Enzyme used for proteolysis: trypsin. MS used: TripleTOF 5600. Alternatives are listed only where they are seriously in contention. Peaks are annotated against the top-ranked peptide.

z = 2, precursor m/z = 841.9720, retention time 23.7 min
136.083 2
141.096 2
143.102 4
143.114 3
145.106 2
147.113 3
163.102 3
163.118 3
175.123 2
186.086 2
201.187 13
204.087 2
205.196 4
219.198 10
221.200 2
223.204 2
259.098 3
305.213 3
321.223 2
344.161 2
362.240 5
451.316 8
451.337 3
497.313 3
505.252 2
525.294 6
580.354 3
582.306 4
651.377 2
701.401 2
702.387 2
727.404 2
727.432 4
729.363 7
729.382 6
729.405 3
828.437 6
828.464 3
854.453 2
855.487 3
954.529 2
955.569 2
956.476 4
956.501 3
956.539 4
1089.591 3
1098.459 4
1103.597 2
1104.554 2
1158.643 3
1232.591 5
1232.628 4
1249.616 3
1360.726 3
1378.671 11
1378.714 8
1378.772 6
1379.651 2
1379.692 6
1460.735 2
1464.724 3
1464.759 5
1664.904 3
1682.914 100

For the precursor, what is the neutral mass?
Computed: 1681.929 Da. Method: (m/z − 1.00728) × 2.

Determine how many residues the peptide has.
Residue count: 9.

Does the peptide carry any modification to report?
Yes, record an iTRAQ 8-plex tag on the N-terminus and an iTRAQ 8-plex tag on K9.

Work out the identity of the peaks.
* 451.32 = y1
* 580.35 = y2
* 727.43 = y3
* 855.49 = y4
* 1158.64 = y7
* 362.24 = b1
* 525.29 = b2
* 729.38 = b4
* 828.46 = b5
* 956.50 = b6
* 1103.60 = b7
* 1232.63 = b8
* 305.21 = intact tag

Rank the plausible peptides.
(itraq8)-GYGFVQFEK(itraq8) (prob. 99%)

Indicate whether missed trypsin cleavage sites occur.
There are none.

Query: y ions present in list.
y1, y2, y3, y4 and y7.

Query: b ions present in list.
b1, b2, b4, b5, b6, b7 and b8.